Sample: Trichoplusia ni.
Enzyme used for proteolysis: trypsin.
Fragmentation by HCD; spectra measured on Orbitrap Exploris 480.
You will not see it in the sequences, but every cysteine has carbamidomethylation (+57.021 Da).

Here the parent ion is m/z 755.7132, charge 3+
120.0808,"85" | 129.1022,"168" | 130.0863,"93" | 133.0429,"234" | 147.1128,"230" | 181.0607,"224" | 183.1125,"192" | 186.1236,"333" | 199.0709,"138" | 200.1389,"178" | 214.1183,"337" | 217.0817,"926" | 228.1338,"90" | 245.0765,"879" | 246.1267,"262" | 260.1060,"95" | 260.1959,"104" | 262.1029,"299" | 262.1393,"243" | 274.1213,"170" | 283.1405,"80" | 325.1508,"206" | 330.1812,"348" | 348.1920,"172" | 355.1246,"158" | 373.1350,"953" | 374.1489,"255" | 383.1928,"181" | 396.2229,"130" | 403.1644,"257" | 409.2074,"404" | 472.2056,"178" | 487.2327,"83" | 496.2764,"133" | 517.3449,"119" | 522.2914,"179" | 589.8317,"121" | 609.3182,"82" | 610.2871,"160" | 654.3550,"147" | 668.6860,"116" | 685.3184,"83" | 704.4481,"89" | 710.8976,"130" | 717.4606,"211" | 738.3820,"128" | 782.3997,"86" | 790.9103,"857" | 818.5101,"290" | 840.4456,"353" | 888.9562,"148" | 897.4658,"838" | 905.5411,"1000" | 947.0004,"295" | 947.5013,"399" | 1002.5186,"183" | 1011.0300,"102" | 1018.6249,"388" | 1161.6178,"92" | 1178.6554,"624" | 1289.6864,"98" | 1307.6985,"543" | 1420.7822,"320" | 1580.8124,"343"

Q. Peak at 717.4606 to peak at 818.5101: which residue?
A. The gap comes to 101.0495. The residue that fits is threonine (T), residue mass 101.0477.

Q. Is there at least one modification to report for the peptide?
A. Nope.

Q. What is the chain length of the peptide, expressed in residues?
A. Number of residues: 19.

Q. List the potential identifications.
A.
1. DEQVNVCLECISTSLRTLK (prob. 99%)

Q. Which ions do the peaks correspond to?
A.
- y8, 905.5411
- b3, 373.1350
- a2, 217.0817
- b2, 245.0765
- y13²⁺, 790.9103
- y15²⁺, 897.4658
- y10, 1178.6554
- y11, 1307.6985
- y16²⁺ 13C, 947.5013
- y9, 1018.6249
- y14²⁺, 840.4456
- y13, 1580.8124
- internal VN, 214.1183
- internal VN-CO, 186.1236
- y12, 1420.7822
- y16²⁺, 947.0004
- y7, 818.5101
- internal CL-CO, 246.1267
- internal CLE, 403.1644
- internal NVC, 374.1489
- immonium C(cam), 133.0429
- y1, 147.1128
- y6, 717.4606
- y17-NH3²⁺, 1002.5186
- b4, 472.2056
- internal QV-CO, 200.1389
- internal CL, 274.1213
- y1-H2O, 129.1022
- b3-H2O, 355.1246
- y15-NH3²⁺, 888.9562
- y11²⁺, 654.3550
- y12²⁺, 710.8976
- y10²⁺, 589.8317
- y4, 517.3449
- y2, 260.1959
- y17²⁺, 1011.0300
- y11-H2O, 1289.6864
- internal VC, 260.1060
- y1-NH3, 130.0863
- internal QV, 228.1338
- y13-NH3²⁺, 782.3997
- b6, 685.3184
- internal NVCL, 487.2327

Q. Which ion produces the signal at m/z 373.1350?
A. The ion b3 gives the peak at m/z 373.1350; it corresponds to the first 3 residues (DEQ), charge 1+.

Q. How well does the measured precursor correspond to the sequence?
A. Calc. m/z 755.7120, error +1.6 ppm.

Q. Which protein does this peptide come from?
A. Polycomb group RING finger protein 3 (LOC113499716, A0A7E5W787), residues 133 to 151.

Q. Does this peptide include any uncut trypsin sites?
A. 1 missed, following R16.